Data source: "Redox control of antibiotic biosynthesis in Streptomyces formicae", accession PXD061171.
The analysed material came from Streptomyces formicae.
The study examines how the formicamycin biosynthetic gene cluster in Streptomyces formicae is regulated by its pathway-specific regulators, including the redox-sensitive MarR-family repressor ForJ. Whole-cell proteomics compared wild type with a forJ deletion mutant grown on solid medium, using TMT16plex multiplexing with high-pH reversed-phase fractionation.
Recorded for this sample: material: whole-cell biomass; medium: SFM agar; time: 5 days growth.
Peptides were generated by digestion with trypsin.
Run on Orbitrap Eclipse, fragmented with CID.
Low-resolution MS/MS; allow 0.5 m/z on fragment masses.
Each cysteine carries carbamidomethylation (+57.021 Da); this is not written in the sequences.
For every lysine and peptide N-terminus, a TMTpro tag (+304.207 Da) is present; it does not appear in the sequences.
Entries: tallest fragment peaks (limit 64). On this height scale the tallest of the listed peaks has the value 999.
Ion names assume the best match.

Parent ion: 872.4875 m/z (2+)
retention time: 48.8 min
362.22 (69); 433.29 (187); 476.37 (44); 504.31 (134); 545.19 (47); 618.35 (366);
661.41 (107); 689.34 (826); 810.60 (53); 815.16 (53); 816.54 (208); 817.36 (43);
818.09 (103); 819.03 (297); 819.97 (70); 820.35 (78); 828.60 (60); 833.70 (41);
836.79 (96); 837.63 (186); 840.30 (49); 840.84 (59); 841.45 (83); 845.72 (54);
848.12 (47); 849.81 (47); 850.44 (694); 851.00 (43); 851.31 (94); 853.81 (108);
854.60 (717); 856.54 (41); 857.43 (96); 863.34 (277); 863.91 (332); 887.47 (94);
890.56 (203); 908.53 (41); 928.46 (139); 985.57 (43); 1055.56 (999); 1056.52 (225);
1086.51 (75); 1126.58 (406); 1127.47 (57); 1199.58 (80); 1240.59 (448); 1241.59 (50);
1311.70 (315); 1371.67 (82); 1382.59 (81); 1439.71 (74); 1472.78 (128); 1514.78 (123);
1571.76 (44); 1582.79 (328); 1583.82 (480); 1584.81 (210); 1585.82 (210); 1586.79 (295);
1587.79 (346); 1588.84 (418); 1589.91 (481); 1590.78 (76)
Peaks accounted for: 545.19: y5 | 816.54: y8 | 887.47: y9 | 1055.56: y11 | 1126.58: y12 | 1240.59: y13 | 1311.70: y14 | 1382.59: y15 | 362.22: b1 | 433.29: b2 | 504.31: b3 | 618.35: b4 | 689.34: b5 | 857.43: b7 | 928.46: b8 | 985.57: b9 | 1086.51: b10 | 1199.58: b11 | 1371.67: b13 | 1472.78: b14 | 840.30: b7-NH3 | 476.37: a3 | 661.41: a5 | 863.34: precursor-H2O^2+ | 817.36: y8 isotope | 1056.52: y11 isotope | 1127.47: y12 isotope | 1241.59: y13 isotope
Ranking:
  GAANAPAAGTITATPR [99%]
Elemental formula: C68[13C]7H127N21[15N]2O24
Calculated monoisotopic mass: 1742.9600 Da
Precursor error: +0.3 ppm
Share of listed intensity explained: 46%
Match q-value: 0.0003
Organism: Streptomyces formicae
Precursor neutral mass: 1742.960 Da
Residues the ladder does not order: P6-A7, T12-A13, P15-R16